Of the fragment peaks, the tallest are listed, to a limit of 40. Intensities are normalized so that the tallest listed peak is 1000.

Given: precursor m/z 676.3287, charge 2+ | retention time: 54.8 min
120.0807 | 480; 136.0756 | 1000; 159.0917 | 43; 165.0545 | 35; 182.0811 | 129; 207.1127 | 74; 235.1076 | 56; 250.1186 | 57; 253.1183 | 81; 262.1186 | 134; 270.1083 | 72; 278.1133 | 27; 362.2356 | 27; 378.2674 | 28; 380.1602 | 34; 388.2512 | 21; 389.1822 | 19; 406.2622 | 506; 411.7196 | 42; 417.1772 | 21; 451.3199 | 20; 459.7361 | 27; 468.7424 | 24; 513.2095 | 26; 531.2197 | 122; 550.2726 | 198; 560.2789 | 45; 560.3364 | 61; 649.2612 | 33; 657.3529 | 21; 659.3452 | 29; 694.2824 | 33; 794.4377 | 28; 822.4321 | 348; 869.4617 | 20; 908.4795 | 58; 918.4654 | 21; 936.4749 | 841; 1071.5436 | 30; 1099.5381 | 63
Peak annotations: 182.08 = y1, 253.12 = y2, 406.26 = b1, 560.34 = b3, 822.43 = b5, 936.47 = b6, 1099.54 = b7, 235.11 = y2-H2O, 657.35 = b4-H2O, 918.47 = b6-H2O, 378.27 = a1, 794.44 = a5, 908.48 = a6, 1071.54 = a7, 250.12 = NY-CO internal, 262.12 = FN internal, 270.11 = PGD internal, 278.11 = NY internal, 417.18 = PGDF internal, 531.22 = PGDFN internal, 694.28 = PGDFNY internal, 120.08 = imm(F), 136.08 = imm(Y)
Assignment: [TMTpro]-TPGDFNYAY
Est. probability: 99%
Could also be: nothing close
Modified residues: a TMTpro tag on the N-terminus; Molecular formula: C57[13C]7H87N11[15N]2O19; Theoretical neutral mass: 1350.6417 Da; Matched intensity: 85%; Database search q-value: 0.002; Measured neutral mass: 1350.643 Da; Specificity: one end was not made by the enzyme

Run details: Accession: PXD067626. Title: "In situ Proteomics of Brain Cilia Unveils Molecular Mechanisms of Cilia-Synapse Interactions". The sample is from Mus musculus. Digestion enzyme: trypsin. Fragmentation technique: HCD.